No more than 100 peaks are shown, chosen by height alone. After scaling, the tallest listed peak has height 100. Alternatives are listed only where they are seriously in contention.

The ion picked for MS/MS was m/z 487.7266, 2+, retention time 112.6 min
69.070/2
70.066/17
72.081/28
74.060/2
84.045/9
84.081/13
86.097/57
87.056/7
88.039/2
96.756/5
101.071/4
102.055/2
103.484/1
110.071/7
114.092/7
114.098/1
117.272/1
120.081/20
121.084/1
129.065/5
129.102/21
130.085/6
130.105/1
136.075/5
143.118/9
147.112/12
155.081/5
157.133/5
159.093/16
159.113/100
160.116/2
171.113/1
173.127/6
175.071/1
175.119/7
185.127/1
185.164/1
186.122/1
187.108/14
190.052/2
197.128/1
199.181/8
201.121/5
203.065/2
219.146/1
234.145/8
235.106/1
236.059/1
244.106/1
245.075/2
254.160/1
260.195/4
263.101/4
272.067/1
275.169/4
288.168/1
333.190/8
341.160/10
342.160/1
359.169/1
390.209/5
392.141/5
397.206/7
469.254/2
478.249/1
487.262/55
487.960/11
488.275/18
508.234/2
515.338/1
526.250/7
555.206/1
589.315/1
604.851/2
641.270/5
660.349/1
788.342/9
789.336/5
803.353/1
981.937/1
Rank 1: SVFDEYSK
Match confidence: almost certain
Runners-up: none
Chemical formula: C44H63N9O16 | Precursor mass error: -0.6 ppm | Protein: Glycosyl hydrolase family 13 catalytic domain-containing protein (TRIADDRAFT_1842, B3RKN8) | Neutral mass: 973.439 Da | Order taken from the database: S1-V2
Fragment matches: imm V (72.081), imm E-18 (84.045), imm K-17 (84.081), imm D (88.039), imm E (102.055), imm F (120.081), imm F isotope (121.084), y1-18 (129.102), y1-17 (130.085), y1-18 isotope (130.105), imm Y (136.075), y1 (147.112), a2 (159.113), a2 isotope (160.116), b2 (187.108), y2 (234.145), internal FD-28 (235.106), internal DE (245.075), internal FD (263.101), y3 (397.206), y4-18 (508.234), y4 (526.250), internal FDEY (555.206), y5 (641.270), y6 (788.342)

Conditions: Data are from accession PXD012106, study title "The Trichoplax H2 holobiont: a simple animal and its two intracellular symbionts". The material is from Trichoplax sp. H2. Recorded for this sample: material: whole animals. Enzyme: trypsin. Spectra from Q Exactive, fragmentation method HCD.